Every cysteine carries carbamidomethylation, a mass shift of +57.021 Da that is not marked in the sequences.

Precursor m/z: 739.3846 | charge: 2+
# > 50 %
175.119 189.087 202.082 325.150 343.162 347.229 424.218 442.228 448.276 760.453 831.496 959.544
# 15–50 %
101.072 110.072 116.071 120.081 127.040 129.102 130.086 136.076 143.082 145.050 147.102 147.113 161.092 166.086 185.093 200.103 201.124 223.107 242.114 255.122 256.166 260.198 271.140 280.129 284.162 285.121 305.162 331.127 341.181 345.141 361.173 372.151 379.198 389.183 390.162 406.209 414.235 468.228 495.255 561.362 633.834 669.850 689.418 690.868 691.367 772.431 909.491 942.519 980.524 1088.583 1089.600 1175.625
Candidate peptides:
1. TSNSEQAAQITSLK - 90%
Formula: C60H104N18O25; Monoisotopic mass: 1476.7420 Da; Explained intensity: 44%; Bonds covered: 12 of 13; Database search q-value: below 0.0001; From protein: Uncharacterized protein (CHLRE_12g495000v5, A0A2K3D1Z4); Residues whose order the peaks leave open: T1-S2
Fragment matches: 101.072 = immonium Q, 129.102 = y1-H2O, 130.086 = y1-NH3, 147.113 = y1, 161.092 = a2, 189.087 = b2, 260.198 = y2, 271.140 = internal QAA, 285.121 = b3-H2O, 331.127 = internal NSE, 345.141 = internal SEQ, 347.229 = y3, 372.151 = b4-H2O, 390.162 = b4, 414.235 = internal AQIT, 448.276 = y4, 561.362 = y5, 689.418 = y6, 760.453 = y7, 831.496 = y8, 942.519 = y9-NH3, 959.544 = y9, 1088.583 = y10, 1175.625 = y11

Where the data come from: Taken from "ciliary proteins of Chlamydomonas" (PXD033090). Sample source (organism): Chlamydomonas reinhardtii. Digested with trypsin. The instrument was Q Exactive HF, and the fragmentation method was HCD.